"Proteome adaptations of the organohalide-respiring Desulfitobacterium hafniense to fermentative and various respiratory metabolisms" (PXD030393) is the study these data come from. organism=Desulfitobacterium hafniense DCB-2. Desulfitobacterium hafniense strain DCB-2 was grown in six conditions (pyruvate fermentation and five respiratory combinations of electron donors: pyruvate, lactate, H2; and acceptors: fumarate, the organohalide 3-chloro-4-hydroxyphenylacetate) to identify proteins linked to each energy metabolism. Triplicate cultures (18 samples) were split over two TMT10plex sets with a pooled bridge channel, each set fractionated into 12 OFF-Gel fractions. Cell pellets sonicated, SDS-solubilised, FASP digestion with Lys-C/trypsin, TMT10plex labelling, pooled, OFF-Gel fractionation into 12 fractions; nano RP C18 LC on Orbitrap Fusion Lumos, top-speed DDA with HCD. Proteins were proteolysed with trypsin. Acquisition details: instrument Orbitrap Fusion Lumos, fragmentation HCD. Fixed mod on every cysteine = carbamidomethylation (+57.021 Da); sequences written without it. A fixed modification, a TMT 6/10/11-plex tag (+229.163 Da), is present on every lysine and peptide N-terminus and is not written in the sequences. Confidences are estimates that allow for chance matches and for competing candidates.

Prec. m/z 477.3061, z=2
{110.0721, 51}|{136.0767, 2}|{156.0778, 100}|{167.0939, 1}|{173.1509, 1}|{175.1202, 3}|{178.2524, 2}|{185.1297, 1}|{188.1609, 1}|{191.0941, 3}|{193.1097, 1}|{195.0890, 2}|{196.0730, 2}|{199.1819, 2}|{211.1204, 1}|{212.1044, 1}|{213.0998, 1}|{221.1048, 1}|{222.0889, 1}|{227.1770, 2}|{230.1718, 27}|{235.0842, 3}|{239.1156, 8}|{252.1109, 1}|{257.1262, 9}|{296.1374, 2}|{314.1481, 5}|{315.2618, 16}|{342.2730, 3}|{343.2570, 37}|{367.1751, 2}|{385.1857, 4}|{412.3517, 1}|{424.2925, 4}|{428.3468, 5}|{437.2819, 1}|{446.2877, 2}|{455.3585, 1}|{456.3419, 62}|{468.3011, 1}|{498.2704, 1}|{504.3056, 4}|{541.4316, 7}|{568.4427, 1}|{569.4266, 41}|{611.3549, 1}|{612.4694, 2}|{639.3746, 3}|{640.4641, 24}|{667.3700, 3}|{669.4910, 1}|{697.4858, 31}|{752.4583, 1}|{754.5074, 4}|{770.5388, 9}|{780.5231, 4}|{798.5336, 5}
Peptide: ILIAGTH (99%)
PTMs: only the fixed ones; Chemical formula: C41[13C]4H77N10[15N]O11; Error: +7.1 ppm; Intensity explained: 89%; Cleavages seen: 6 of 6; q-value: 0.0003; Measured neutral mass: 952.598 Da; Residues the ladder does not order: none
Peak annotations: y1 (156.0778); b2 (456.3419); immonium H (110.0721); b3 (569.4266); b1 (343.2570); b5 (697.4858); whole tag (230.1718); b4 (640.4641); a1 (315.2618); y2 (257.1262); a6 (770.5388); y2-H2O (239.1156); a3 (541.4316); y3 (314.1481); b6 (798.5336); a2 (428.3468); b6-H2O (780.5231); y4 (385.1857); int(LI-CO) (199.1819); a4 (612.4694); y4-H2O (367.1751); y3-H2O (296.1374); int(LI) (227.1770); parent-H2O^2 (468.3011); y5 (498.2704); y6 (611.3549); int(IA) (185.1297); a5 (669.4910)